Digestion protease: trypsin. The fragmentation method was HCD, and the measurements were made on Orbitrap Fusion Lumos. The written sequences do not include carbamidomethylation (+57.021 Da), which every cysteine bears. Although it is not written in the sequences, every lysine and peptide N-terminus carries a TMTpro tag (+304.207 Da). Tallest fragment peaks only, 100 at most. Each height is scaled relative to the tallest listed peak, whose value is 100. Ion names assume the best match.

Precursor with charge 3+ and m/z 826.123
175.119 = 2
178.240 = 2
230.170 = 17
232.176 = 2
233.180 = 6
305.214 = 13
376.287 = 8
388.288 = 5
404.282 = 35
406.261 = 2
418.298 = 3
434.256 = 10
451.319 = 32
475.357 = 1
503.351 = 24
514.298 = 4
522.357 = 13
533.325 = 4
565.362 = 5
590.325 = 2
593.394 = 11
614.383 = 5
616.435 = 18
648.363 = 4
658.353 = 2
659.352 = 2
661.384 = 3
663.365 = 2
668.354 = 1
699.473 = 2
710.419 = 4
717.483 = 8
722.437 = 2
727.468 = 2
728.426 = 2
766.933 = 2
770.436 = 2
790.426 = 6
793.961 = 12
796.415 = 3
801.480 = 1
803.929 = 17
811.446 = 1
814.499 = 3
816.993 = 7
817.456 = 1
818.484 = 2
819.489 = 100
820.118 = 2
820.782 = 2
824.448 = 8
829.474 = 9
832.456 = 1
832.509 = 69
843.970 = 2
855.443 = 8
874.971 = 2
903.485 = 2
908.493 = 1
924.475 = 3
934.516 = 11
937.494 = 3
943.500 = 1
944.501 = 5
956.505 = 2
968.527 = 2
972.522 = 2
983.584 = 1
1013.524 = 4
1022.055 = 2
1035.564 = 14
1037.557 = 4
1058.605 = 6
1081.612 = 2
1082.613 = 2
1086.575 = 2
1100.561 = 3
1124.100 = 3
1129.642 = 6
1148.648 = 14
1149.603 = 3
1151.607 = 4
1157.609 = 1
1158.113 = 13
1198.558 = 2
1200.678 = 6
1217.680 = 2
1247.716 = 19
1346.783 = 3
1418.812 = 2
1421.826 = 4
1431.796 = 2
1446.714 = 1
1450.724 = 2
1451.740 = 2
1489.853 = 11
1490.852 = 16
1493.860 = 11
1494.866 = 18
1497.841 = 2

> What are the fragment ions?
mz,ion
451.319,y1 +K
565.362,y2 +N
728.426,y3 +Y
829.474,y4 +T
944.501,y5 +D
770.436,y7(2+) +YK
843.970,y8(2+) +F
908.493,y9(2+) +E
972.522,y10(2+) +Q
1022.055,y11(2+) +V
434.256,b1 +E
533.325,b2 +V
661.384,b3 +Q
790.426,b4 +E
937.494,b5 +F
1100.561,b6 +Y
766.933,b7(2+) +K
824.448,b8(2+) +D
874.971,b9(2+) +T
956.505,b10(2+) +Y
1013.524,b11(2+) +N
710.419,y3-H2O
406.261,a1
820.118,p-H2O(3+)
305.214,cleaved tag

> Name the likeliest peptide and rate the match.
#1 EVQEFYKDTYNK: 99%
Probably co-isolated: VVLTDPEAAK (2+), giving b2 503.351, y2 522.357, y3 593.394, b3 616.435, b4 717.483, y4 722.437, y5 819.489, b5 832.509, y6 934.516, y7 1035.564, b7 1058.605, b8 1129.642, y8 1148.648, b9 1200.678, y9 1247.716